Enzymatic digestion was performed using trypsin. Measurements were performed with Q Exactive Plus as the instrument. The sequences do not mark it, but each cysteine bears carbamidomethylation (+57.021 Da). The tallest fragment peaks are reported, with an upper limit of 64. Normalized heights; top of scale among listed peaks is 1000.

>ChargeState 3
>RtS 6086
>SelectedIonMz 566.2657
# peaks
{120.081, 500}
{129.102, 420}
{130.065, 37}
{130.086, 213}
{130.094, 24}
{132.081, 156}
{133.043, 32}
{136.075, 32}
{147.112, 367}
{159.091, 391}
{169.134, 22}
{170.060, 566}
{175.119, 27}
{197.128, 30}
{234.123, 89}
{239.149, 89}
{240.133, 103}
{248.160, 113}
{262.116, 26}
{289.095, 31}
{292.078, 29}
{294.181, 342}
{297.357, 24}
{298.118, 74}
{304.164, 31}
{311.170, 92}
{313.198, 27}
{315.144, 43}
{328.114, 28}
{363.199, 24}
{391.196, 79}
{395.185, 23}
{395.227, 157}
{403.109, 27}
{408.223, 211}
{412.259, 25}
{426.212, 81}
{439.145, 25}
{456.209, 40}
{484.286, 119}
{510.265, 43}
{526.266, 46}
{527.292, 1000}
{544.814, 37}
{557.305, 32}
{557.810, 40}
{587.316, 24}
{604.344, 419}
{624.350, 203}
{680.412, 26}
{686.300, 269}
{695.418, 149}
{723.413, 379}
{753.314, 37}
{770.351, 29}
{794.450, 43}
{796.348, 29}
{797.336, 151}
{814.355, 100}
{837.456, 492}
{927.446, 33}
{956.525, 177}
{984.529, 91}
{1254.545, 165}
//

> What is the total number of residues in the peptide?
13 residues in total.

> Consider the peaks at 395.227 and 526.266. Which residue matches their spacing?
The match is methionine (M): gap 131.039, residue mass 131.040.

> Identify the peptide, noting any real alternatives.
WQKPDDLQCMFTK - 99%

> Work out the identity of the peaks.
120.081 → F immonium
129.102 → y1-H2O
130.086 → y1-NH3
133.043 → C(cam) immonium
147.112 → y1
159.091 → W immonium
248.160 → y2
298.118 → b2-NH3
315.144 → b2
328.114 → PDD internal
395.227 → y3
426.212 → b3-NH3
439.145 → CMF internal
456.209 → KPDD internal
526.266 → y4
686.300 → y5
753.314 → b6-NH3
770.351 → b6
796.348 → y6-H2O
797.336 → y6-NH3
814.355 → y6
927.446 → y7
1254.545 → y10

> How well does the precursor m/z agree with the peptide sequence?
The mass error is +0.2 ppm, as the calculated m/z is 566.2656.

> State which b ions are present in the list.
b2 and b6.

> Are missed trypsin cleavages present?
None were missed.

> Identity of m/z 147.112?
m/z 147.112 is identified as y1, representing the last residue (K), charge 1+.